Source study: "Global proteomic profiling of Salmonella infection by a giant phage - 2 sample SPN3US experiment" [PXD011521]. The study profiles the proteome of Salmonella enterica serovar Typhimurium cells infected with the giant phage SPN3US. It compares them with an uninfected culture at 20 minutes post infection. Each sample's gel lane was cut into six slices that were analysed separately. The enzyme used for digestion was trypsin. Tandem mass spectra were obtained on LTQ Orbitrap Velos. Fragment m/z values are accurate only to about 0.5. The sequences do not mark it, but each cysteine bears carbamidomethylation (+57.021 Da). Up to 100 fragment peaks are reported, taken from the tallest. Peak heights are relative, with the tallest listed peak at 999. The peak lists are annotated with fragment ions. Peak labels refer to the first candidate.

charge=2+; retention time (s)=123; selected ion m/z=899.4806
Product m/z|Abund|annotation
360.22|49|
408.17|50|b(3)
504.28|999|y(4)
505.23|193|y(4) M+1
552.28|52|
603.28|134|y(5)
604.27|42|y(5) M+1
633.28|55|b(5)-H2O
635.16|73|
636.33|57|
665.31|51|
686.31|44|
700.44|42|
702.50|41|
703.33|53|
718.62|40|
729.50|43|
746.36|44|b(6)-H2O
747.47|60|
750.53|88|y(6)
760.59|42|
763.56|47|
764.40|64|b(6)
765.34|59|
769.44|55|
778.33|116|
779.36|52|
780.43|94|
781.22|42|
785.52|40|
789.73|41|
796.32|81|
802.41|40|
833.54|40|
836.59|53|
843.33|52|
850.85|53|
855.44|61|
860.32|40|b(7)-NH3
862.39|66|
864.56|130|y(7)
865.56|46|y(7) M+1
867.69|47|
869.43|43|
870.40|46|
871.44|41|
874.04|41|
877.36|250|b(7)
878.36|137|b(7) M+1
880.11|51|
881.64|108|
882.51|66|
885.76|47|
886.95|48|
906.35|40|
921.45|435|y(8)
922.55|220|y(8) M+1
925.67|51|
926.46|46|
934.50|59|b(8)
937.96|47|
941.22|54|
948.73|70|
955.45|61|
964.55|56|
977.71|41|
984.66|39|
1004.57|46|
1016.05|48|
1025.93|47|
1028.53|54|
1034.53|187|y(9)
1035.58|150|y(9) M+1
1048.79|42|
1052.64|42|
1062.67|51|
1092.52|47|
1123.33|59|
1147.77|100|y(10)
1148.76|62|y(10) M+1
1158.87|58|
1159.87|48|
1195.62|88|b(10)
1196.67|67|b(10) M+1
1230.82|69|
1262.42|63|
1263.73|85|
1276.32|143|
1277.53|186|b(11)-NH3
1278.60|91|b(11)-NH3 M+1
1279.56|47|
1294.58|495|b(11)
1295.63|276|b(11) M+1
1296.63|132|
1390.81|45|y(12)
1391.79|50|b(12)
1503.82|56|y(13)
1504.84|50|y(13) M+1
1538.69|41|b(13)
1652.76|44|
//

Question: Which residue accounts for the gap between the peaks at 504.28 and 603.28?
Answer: The residue mass of valine (V) is 99.07, which matches the gap of 99.00.

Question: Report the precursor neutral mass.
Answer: Subtract 1.00728 from the m/z and multiply the result by 2: 1796.947 Da.

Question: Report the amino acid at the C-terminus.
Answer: Lysine (K).

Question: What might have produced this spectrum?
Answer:
  FM[+15.9949]LQDLLGNFVPFLK	99%

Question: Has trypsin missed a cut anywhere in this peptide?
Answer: There are none.

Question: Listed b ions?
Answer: b3, b6, b7, b8, b10, b11, b12 and b13.

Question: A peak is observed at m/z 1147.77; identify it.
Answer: The ion at m/z 1147.77 is y(10), corresponding to the last 10 residues (LLGNFVPFLK), charge 1+.

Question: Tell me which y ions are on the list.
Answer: y4, y5, y6, y7, y8, y9, y10, y12 and y13.